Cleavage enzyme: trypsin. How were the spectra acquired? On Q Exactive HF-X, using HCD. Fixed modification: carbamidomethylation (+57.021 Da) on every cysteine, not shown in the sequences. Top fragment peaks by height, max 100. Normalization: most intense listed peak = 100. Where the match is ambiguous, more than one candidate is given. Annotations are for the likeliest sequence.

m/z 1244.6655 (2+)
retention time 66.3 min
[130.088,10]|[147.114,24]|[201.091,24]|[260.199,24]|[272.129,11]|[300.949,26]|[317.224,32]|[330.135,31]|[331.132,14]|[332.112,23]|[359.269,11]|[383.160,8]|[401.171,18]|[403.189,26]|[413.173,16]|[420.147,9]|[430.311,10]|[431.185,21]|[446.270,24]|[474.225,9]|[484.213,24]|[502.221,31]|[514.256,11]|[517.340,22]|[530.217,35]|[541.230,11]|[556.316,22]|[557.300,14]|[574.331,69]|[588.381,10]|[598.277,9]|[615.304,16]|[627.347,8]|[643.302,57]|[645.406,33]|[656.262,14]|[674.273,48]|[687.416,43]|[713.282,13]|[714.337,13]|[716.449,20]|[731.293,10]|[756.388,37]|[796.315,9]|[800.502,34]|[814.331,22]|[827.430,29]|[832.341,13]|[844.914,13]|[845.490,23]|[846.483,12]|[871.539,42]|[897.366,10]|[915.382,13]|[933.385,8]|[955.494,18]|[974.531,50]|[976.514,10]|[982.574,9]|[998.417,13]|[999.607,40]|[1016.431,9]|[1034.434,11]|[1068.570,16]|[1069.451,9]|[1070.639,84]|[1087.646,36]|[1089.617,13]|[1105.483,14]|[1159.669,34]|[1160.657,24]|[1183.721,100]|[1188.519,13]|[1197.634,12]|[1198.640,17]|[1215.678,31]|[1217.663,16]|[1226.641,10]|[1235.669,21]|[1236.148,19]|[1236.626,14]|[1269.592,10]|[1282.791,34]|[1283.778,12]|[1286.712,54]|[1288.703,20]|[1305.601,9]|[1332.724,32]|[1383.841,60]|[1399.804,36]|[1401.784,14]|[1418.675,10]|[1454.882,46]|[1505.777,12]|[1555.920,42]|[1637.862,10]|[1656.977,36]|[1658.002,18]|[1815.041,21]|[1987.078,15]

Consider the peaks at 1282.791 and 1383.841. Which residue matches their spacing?
It works out to 101.050, which fits threonine (T) (residue mass 101.048).

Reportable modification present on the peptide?
Reportable modification: yes; deamidation on N2.

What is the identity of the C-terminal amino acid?
Lysine (K)

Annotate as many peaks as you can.
147.114: y1
260.199: y2
317.224: y3
446.270: y4
574.331: y5
687.416: y6
800.502: y7
871.539: y8
999.607: y9
1070.639: y10
1183.721: y11
1282.791: y12
1383.841: y13
1454.882: y14
1555.920: y15
1656.977: y16
1815.041: y18
1987.078: y20
332.112: b3
431.185: b4
502.221: b5
674.273: b7
731.293: b8
832.341: b9
933.385: b10
1034.434: b11
1105.483: b12
1305.601: b14
1418.675: b15
130.088: y1-NH3
556.316: y5-H2O
557.300: y5-NH3
982.574: y9-NH3
413.173: b4-H2O
484.213: b5-H2O
541.230: b6-H2O
656.262: b7-H2O
713.282: b8-H2O
814.331: b9-H2O
915.382: b10-H2O
1016.431: b11-H2O
1188.519: b13-H2O
403.189: a4
474.225: a5
1235.669: prec-H2O++
1236.148: prec-NH3++
330.135: internal N(deam)DV
331.132: internal GDGT
401.171: internal N(deam)DVA

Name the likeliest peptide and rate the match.
1. TN(deam)DVAGDGTTTATVLAQALIQEGLK, probability 95%

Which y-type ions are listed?
y1, y2, y3, y4, y5, y6, y7, y8, y9, y10, y11, y12, y13, y14, y15, y16, y18 and y20.

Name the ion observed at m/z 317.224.
You are looking at y3 at m/z 317.224, which corresponds to the last 3 residues (GLK), charge 1+.

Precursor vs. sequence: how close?
Calculation gives m/z 1244.6425, hence an error of +18.5 ppm.

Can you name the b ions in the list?
b3, b4, b5, b7, b8, b9, b10, b11, b12, b14 and b15.